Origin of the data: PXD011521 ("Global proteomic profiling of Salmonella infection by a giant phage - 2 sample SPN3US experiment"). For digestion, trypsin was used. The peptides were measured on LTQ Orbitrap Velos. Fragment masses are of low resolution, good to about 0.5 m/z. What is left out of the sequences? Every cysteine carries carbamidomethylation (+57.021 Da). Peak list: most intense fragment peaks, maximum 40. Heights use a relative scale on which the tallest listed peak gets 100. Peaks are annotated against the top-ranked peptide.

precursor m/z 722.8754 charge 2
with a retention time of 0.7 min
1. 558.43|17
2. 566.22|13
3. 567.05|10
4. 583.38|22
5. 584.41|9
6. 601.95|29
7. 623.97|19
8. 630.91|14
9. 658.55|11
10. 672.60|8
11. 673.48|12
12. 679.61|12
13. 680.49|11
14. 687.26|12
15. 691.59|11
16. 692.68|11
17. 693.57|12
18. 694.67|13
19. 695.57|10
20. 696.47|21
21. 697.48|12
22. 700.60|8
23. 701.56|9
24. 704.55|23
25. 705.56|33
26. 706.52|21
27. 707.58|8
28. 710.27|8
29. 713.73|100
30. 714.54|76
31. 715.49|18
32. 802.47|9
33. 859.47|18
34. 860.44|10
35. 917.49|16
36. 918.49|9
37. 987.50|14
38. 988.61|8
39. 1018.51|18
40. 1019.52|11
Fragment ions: y5+ = 583.38; y6+ +L = 696.47; y7+ +Y = 859.47; y9+ +GA = 987.50; y11++ +SQ = 601.95; y12++ +L = 658.55; precursor-H2O++ = 713.73; y5+ isotope = 584.41; y6+ isotope = 697.48; y7+ isotope = 860.44; y9+ isotope = 988.61
Assignment: ELSQGAYLGHITR
ID confidence: very high, 99%
Other possibilities: none in contention
Modifications: none; Error: -7.5 ppm; Share of listed intensity explained: 36%; Precursor neutral mass: 1443.736 Da; Stretches of unproven order: S3-Q4, G5-A6, G9-R13